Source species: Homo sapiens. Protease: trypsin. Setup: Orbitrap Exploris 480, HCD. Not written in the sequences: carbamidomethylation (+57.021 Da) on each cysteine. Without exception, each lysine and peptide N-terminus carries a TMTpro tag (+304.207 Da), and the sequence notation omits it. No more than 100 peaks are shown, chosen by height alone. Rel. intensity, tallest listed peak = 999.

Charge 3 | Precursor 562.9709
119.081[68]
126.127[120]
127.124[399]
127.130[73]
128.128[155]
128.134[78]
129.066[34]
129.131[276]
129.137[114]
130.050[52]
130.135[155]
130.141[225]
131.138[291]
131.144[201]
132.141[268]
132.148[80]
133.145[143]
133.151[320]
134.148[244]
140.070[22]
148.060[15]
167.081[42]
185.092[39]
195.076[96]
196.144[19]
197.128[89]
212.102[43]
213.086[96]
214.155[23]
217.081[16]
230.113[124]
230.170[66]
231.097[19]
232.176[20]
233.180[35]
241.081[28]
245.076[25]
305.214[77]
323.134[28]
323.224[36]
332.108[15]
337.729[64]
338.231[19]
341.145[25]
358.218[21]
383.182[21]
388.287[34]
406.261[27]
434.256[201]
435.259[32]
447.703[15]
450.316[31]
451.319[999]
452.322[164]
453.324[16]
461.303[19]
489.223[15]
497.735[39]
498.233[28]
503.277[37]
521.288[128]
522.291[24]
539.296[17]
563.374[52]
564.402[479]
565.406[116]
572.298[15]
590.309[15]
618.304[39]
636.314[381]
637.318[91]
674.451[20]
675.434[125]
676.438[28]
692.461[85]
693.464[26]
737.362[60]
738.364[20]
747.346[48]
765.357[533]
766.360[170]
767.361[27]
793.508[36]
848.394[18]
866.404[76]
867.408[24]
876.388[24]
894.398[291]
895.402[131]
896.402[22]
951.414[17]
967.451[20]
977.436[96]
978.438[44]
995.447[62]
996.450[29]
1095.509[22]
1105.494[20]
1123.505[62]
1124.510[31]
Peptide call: ESDEETQIK
Match probability: 99%
Alternative assignments: nothing close
Modifications: only the fixed ones; Error: -3.6 ppm; From protein: Apolipoprotein B-100 (APOB, P04114); Precursor neutral mass: 1685.891 Da
Ions assigned: 451.32 (y1), 692.46 (y3), 793.51 (y4), 434.26 (b1), 521.29 (b2), 636.31 (b3), 765.36 (b4), 894.40 (b5), 995.45 (b6), 1123.51 (b7), 674.45 (y3-H2O), 675.43 (y3-NH3), 503.28 (b2-H2O), 618.30 (b3-H2O), 747.35 (b4-H2O), 876.39 (b5-H2O), 977.44 (b6-H2O), 1105.49 (b7-H2O), 406.26 (a1), 737.36 (a4), 866.40 (a5), 967.45 (a6), 1095.51 (a7), 212.10 (internal TQ-H2O), 213.09 (internal ET-H2O), 217.08 (internal DE-CO), 230.11 (internal TQ), 231.10 (internal ET), 245.08 (internal DE), 332.11 (internal SDE), 305.21 (cleaved tag), 126.13 (reporter ion), 127.12 (reporter ion), 127.13 (reporter ion), 128.13 (reporter ion), 128.13 (reporter ion), 129.13 (reporter ion), 129.14 (reporter ion), 130.14 (reporter ion), 130.14 (reporter ion), 131.14 (reporter ion), 131.14 (reporter ion), 132.14 (reporter ion), 132.15 (reporter ion), 133.15 (reporter ion), 133.15 (reporter ion), 134.15 (reporter ion), 435.26 (b1 13C), 452.32 (y1 13C), 453.32 (y1 13C2), 522.29 (b2 13C), 637.32 (b3 13C), 676.44 (y3-NH3 13C), 693.46 (y3 13C), 738.36 (a4 13C), 766.36 (b4 13C), 767.36 (b4 13C2), 867.41 (a5 13C), 895.40 (b5 13C), 896.40 (b5 13C2), 978.44 (b6-H2O 13C), 996.45 (b6 13C), 1124.51 (b7 13C)